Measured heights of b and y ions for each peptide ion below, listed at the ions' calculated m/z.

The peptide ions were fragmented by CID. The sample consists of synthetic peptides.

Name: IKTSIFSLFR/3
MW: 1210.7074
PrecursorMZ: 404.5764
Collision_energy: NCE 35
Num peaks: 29
172.121 1 b3++
175.119 3 y1
215.637 1 b4++
218.139 6 y3++
242.186 6 b2
261.655 25 y4++
272.179 16 b5++
322.187 57 y2
335.190 94 y5++
343.234 1 b3
345.713 55 b6++
389.229 9 b7++
391.732 2 y6++
430.266 5 b4
435.248 31 y7++
435.271 31 y3
445.771 10 b8++
485.771 8 y8++
519.305 2 b9++
522.303 100 y4
543.350 44 b5
549.819 7 y9++
669.372 17 y5
690.419 15 b6
777.451 4 b7
782.456 1 y6
869.488 1 y7
890.535 1 b8
970.536 1 y8

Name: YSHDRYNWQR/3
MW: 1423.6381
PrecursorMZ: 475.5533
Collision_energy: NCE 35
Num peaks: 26
152.092 1 y2++
175.119 5 y1
245.132 3 y3++
251.103 17 b2
252.098 3 b4++
302.154 1 y4++
303.178 4 y2
330.148 3 b5++
383.685 1 y5++
388.162 9 b3
411.680 11 b6++
461.736 20 y6++
468.702 3 b7++
489.257 6 y3
503.188 3 b4
519.249 79 y7++
561.741 4 b8++
587.779 93 y8++
603.300 3 y4
625.771 2 b9++
631.295 100 y9++
659.290 1 b5
766.363 3 y5
822.353 5 b6
922.464 1 y6
1122.475 1 b8

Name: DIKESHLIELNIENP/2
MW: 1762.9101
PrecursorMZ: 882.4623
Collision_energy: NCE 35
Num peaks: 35
357.213 3 b3
359.156 1 y3
412.219 1 b7++
472.240 2 y4
486.256 1 b4
533.282 1 b9++
573.288 1 b5
586.283 2 y5
589.824 1 b10++
596.322 1 y10++
646.846 4 b11++
699.367 2 y6
703.388 8 b12++
704.359 1 y12++
710.347 7 b6
767.909 13 b13++
768.407 7 y13++
823.431 7 b7
824.931 100 b14++
824.949 100 y14++
828.410 6 y7
936.515 17 b8
941.494 2 y8
1054.578 1 y9
1065.557 8 b9
1178.642 14 b10
1191.637 1 y10
1278.669 1 y11
1292.684 7 b11
1405.769 6 b12
1407.711 1 y12
1534.811 8 b13
1535.806 5 y13
1648.854 1 b14
1648.891 1 y14

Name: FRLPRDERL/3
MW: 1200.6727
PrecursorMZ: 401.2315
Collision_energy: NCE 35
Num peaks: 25
132.102 3 y1
144.605 1 y2++
152.592 1 b2++
209.126 1 y3++
209.134 1 b3++
257.660 1 b4++
266.640 1 y4++
288.203 16 y2
335.711 20 b5++
393.217 100 y6++
393.224 100 b6++
417.246 58 y3
417.261 58 b3
449.759 40 y7++
457.746 22 b7++
514.314 5 b4
527.809 15 y8++
532.273 16 y4
535.796 2 b8++
670.415 3 b5
688.374 1 y5
785.426 1 y6
785.442 1 b6
898.510 1 y7
914.484 1 b7

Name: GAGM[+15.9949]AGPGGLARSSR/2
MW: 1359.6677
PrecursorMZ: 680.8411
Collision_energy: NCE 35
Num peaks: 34
262.151 2 y2
333.123 2 b4
349.183 4 y3
402.228 1 y8++
404.160 1 b5
450.754 4 y9++
461.181 1 b6
479.265 6 y10++
505.284 2 y4
506.753 2 b12++
514.783 8 y11++
550.269 2 b13++
558.234 1 b7
576.321 4 y5
588.301 6 y12++
593.785 2 b14++
615.255 5 b8
616.812 7 y13++
652.330 3 y14++
672.277 100 b9
689.405 1 y6
746.427 1 y7
785.361 1 b10
803.448 1 y8
856.398 1 b11
900.501 3 y9
957.522 1 y10
1012.499 7 b12
1028.560 1 y11
1099.531 1 b13
1175.595 1 y12
1186.563 6 b14
1232.616 1 y13
1303.654 1 y14

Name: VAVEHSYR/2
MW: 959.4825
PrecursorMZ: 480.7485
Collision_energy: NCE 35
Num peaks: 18
171.113 11 b2
175.119 5 y1
270.181 8 b3
281.640 11 y4++
312.161 1 b6++
338.182 14 y2
346.162 4 y5++
395.696 100 y6++
399.224 6 b4
425.214 35 y3
431.214 54 y7++
536.283 10 b5
562.273 52 y4
623.315 10 b6
691.316 50 y5
786.378 5 b7
790.384 35 y6
861.421 6 y7

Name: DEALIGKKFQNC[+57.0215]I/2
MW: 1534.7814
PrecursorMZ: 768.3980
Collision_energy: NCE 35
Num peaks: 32
245.077 24 b2
292.133 5 y2
316.114 53 b3
364.203 1 b7++
405.202 1 y6++
406.175 6 y3
428.250 1 b8++
429.198 38 b4
469.250 1 y7++
497.761 5 y8++
534.234 5 y4
542.282 9 b5
554.303 11 y9++
565.814 3 b10++
599.304 3 b6
610.845 18 y10++
622.835 6 b11++
646.363 39 y11++
681.302 10 y5
702.851 19 b12++
710.884 53 y12++
727.398 2 b7
809.397 26 y6
855.493 13 b8
937.492 13 y7
994.514 100 y8
1002.562 12 b9
1107.598 43 y9
1130.620 19 b10
1220.682 4 y10
1244.663 8 b11
1291.719 1 y11

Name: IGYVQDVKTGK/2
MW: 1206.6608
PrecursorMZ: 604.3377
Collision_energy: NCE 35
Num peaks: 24
171.113 1 b2
204.134 6 y2
305.182 25 y3
324.190 1 y6++
334.176 41 b3
388.219 7 y7++
433.245 36 b4
433.277 36 y4
437.753 10 y8++
519.285 71 y9++
531.285 1 b10++
532.345 40 y5
547.796 92 y10++
561.303 9 b5
647.372 47 y6
676.330 20 b6
775.398 100 b7
775.431 100 y7
874.499 46 y8
903.493 8 b8
1004.541 10 b9
1037.563 7 y9
1061.563 5 b10
1094.584 8 y10

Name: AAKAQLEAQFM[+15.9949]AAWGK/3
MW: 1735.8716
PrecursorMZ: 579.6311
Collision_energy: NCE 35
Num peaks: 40
204.134 18 y2
231.129 1 y4++
235.640 1 b5++
266.648 1 y5++
271.176 7 b3
292.182 4 b6++
340.165 7 y6++
342.214 8 b4
356.703 18 b7++
390.214 57 y3
392.222 22 b8++
413.699 40 y7++
456.251 44 b9++
461.251 21 y4
470.272 16 b5
477.729 18 y8++
513.247 62 y9++
529.785 42 b10++
532.288 46 y5
583.356 4 b6
603.303 17 b11++
634.311 21 y11++
638.821 26 b12++
674.340 76 b13++
679.323 42 y6
698.340 5 y12++
712.399 42 b7
733.858 17 y13++
767.380 100 b14++
783.436 26 b8
795.890 15 b15++
797.906 9 y14++
826.392 69 y7
833.424 1 y15++
911.495 18 b9
954.450 21 y8
1025.487 13 y9
1058.563 3 b10
1154.530 1 y10
1347.673 1 b13

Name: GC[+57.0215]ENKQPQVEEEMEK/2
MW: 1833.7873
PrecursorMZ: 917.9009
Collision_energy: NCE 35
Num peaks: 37
276.155 1 y2
347.102 1 b3
407.196 2 y3
447.200 1 y7++
461.145 2 b4
471.709 1 b8++
511.229 1 y8++
521.243 1 b9++
536.238 3 y4
589.240 6 b5
623.785 1 y10++
650.285 1 b11++
665.281 7 y5
687.832 1 y11++
714.807 1 b12++
717.298 40 b6
744.854 7 y12++
780.327 1 b13++
794.324 10 y6
809.375 1 y13++
814.351 1 b7
844.848 5 b14++
889.390 1 y14++
893.392 6 y7
942.410 3 b8
1021.451 2 y8
1041.478 8 b9
1118.503 100 y9
1170.521 6 b10
1246.562 13 y10
1299.563 5 b11
1374.657 4 y11
1428.606 4 b12
1488.700 1 y12
1559.646 2 b13
1617.742 1 y13
1688.689 2 b14

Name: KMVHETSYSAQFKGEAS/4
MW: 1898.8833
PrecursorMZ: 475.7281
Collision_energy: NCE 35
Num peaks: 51
166.095 1 b4+++
177.087 3 y2
180.109 1 b3++
209.109 1 b5+++
246.127 1 y5++
248.639 2 b4++
260.143 1 b2
306.130 2 y3
313.160 6 b5++
319.661 7 y6++
326.157 1 b8+++
355.167 4 b9+++
359.211 4 b3
363.151 5 y4
378.846 7 b10+++
383.690 36 y7++
407.200 8 b7++
419.209 10 y8++
462.725 100 y9++
488.731 10 b8++
491.246 11 y5
496.270 14 b4
513.254 13 b13+++
514.567 10 y14+++
532.247 43 b9++
532.261 43 b14+++
544.256 8 y10++
547.590 11 y15+++
567.766 51 b10++
575.275 83 b15+++
587.772 8 y11++
591.270 39 y16+++
625.313 8 b5
631.795 24 b11++
638.296 47 y12++
638.314 47 y6
705.330 15 b12++
726.360 1 b6
766.373 13 y7
769.377 2 b13++
771.347 1 y14++
797.888 2 b14++
813.392 1 b7
837.410 1 y8
862.409 9 b15++
886.401 1 y16++
924.442 1 y9
976.456 1 b8
1063.488 1 b9
1134.525 1 b10
1262.583 1 b11

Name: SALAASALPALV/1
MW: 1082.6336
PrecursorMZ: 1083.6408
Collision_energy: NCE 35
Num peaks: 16
343.198 1 b4
399.260 9 y4
414.235 5 b5
501.267 3 b6
512.344 12 y5
572.304 26 b7
583.381 2 y6
670.413 3 y7
685.388 100 b8
741.451 3 y8
782.441 5 b9
812.488 2 y9
853.478 30 b10
925.572 1 y10
966.562 84 b11
996.609 1 y11

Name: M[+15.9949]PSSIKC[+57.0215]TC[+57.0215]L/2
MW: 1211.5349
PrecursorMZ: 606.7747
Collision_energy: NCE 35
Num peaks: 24
245.095 35 b2
292.133 31 y2
332.127 9 b3
341.157 1 y5++
393.180 8 y3
397.699 4 y6++
410.688 3 b7++
419.159 9 b4
441.215 2 y7++
461.212 6 b8++
484.731 6 y8++
532.244 90 b5
533.257 29 y9++
541.227 100 b9++
553.211 22 y4
660.339 7 b6
681.306 54 y5
794.390 27 y6
820.369 8 b7
881.422 48 y7
921.417 39 b8
968.454 68 y8
1065.507 17 y9
1081.448 5 b9